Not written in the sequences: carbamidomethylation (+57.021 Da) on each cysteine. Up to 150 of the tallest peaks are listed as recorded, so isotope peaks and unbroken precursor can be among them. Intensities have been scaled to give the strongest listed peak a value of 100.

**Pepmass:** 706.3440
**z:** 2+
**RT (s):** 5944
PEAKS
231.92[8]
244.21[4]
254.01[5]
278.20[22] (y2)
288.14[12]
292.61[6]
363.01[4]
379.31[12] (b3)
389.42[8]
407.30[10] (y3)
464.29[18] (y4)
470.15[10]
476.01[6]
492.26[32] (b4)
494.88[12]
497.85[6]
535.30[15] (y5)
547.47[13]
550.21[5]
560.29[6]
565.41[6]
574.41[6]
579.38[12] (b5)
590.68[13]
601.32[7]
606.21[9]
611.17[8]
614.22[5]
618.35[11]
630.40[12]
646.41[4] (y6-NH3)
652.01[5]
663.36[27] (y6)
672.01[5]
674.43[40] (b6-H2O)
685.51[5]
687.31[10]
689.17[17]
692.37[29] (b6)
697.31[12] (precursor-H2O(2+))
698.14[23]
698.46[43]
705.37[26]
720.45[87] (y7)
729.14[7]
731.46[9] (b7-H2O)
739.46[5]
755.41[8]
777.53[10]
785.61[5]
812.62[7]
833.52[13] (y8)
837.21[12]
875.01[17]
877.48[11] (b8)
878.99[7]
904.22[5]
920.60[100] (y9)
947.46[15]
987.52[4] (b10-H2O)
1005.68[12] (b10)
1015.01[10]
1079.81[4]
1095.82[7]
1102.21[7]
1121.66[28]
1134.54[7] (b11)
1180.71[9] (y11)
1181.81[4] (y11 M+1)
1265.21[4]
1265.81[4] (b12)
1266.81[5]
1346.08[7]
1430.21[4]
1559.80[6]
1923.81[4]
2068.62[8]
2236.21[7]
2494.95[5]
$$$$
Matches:
* ACFISIGQAGEMK - confident, 99%
Mods: only the fixed ones; Precursor error: +7.0 ppm; Share of listed intensity explained: 49%; Species: Desulfonema limicola

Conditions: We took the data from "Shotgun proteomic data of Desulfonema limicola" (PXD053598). Taxonomy: Desulfonema limicola str. Jadebusen. Conditions of this sample: strain: Jadebusen; material: cells; extract: whole-cell urea/thiourea lysate, tryptic in-solution digest (shotgun). Peptides were produced with trypsin as the protease. The spectra were recorded on Bruker Daltonics amaZon series. Fragments were measured at unit resolution, so match them within 0.5 m/z.